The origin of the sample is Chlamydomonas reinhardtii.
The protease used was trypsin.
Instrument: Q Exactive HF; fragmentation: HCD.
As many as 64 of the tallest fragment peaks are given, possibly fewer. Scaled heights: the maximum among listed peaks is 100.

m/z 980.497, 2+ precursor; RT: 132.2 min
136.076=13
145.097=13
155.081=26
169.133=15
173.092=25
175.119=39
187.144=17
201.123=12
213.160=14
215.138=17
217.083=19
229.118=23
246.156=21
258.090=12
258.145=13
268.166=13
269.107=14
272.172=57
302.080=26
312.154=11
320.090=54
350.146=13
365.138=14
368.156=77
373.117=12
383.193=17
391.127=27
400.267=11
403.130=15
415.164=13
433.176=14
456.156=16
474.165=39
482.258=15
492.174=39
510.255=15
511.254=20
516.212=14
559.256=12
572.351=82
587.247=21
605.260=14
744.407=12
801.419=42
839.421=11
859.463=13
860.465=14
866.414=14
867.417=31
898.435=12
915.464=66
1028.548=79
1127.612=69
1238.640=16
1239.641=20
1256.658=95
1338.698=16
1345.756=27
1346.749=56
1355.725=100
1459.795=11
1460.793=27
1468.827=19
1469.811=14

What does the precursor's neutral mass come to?
It is 1958.979 Da, since (m/z − 1.00728) × 2 gives that value.

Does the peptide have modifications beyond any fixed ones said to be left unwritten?
None to report.

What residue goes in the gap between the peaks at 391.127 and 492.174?
Difference 101.047, in line with threonine (T) (residue mass 101.048).

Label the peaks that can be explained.
145.097: a2
155.081: b2-H2O
173.092: b2
175.119: y1
187.144: internal TI-CO
201.123: internal VE-CO
213.160: internal IV
215.138: internal TI
217.083: internal DT
229.118: internal VE
258.090: b3-H2O
272.172: y2
302.080: internal TCD-H2O
320.090: internal TCD
373.117: b4-H2O
391.127: b4
400.267: y3
433.176: internal CDTI
474.165: b5-H2O
492.174: b5
572.351: y5
587.247: b6-H2O
605.260: b6
801.419: y8
898.435: y9-NH3
915.464: y9
1028.548: y10
1127.612: y11
1238.640: y12-H2O
1239.641: y12-NH3
1256.658: y12
1338.698: y13-NH3
1355.725: y13

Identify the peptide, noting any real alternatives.
ATCDTIVEVLNGGDATKPR, probability 0.99